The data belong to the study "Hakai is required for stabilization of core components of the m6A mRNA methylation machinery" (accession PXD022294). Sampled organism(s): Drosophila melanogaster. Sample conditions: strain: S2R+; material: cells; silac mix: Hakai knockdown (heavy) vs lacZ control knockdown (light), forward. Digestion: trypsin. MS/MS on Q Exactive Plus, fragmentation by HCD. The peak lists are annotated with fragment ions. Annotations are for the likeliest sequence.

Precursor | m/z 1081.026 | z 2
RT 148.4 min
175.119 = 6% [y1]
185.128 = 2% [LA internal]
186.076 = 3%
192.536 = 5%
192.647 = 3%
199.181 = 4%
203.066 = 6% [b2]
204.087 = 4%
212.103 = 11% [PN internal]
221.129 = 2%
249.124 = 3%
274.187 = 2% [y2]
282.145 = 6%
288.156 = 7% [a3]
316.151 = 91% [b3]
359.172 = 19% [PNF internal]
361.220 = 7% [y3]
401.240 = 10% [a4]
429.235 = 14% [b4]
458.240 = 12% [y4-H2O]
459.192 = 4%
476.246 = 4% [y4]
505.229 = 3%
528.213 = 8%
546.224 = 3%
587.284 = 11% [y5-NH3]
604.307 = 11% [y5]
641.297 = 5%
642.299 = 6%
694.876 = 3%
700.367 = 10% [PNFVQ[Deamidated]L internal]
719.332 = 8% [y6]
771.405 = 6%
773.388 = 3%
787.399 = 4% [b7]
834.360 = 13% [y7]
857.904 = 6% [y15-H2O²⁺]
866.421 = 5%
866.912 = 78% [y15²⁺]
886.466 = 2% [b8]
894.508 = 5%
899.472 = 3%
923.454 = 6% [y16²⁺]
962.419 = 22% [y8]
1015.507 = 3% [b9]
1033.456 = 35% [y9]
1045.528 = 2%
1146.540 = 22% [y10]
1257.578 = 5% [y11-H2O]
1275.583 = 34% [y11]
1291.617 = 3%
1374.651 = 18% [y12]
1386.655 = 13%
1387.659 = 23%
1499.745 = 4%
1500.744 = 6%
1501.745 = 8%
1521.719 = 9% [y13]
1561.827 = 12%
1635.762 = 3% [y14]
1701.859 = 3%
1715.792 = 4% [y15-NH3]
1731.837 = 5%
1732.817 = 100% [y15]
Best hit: SDLIPNFVQ[Deamidated]LAQDDQDSVR - high, 99%
Elemental formula: C92H145N25O35
Monoisotopic mass: 2160.0335 Da
Cleavages seen: 17 of 18
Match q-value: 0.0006
Source protein: Serine/threonine-protein phosphatase PP2A 65 kDa regulatory subunit (Pp2A-29B, P36179)
Protein's organism: Drosophila melanogaster
Observed mass: 2160.037 Da
Order not shown by the fragments: S1-D2